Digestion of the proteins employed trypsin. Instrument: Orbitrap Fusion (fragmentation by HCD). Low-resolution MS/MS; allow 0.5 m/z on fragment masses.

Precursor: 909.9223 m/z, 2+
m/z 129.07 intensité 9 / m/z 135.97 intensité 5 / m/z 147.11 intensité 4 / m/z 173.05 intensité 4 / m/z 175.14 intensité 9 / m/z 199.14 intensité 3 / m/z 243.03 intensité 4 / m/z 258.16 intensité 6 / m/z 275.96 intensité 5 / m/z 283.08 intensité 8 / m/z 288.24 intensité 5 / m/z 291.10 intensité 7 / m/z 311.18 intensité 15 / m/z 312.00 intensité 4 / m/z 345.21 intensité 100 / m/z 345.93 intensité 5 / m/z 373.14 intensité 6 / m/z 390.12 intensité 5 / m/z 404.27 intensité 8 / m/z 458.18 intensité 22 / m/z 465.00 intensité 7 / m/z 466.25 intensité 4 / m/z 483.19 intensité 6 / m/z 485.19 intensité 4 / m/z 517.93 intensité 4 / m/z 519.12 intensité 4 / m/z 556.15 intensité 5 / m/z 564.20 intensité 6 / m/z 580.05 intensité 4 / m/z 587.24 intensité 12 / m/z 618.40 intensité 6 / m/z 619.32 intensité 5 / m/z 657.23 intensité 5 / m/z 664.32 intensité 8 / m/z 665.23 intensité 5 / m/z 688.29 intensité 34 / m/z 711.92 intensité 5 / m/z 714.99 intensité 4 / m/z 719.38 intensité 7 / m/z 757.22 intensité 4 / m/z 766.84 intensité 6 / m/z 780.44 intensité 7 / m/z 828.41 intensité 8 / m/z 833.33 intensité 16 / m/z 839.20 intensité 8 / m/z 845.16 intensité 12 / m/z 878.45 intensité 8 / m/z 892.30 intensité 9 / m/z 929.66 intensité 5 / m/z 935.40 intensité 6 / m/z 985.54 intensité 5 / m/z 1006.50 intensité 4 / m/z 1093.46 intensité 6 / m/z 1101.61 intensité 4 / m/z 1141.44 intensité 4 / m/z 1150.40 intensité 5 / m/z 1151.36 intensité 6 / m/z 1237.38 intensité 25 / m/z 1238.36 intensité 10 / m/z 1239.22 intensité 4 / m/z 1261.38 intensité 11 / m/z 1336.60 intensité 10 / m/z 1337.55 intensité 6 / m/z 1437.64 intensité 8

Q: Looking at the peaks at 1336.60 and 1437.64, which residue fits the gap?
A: Taking the difference yields 101.04, in agreement with threonine (T), residue mass 101.05.

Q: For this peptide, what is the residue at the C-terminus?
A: That is lysine (K).

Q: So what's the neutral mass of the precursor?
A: A neutral mass of 1817.830 Da follows from (m/z − 1.00728) × 2.

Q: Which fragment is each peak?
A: y12+ 1237.38, b2+ 311.18, y12+ M+1 1238.36, y13+ 1336.60, y1-H2O+ 129.07, y16++ 828.41, y14+ 1437.64, a2+ 283.08, y6+ 719.38, y10+ 1093.46, b5-H2O+ 564.20, y13+ M+1 1337.55, y5+ 618.40, y8+ 935.40, b4+ 483.19, y2-H2O+ 258.16, y9+ 1006.50, y1+ 147.11

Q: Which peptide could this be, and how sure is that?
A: YFATVSGSASETNVEEK
Probability: 99%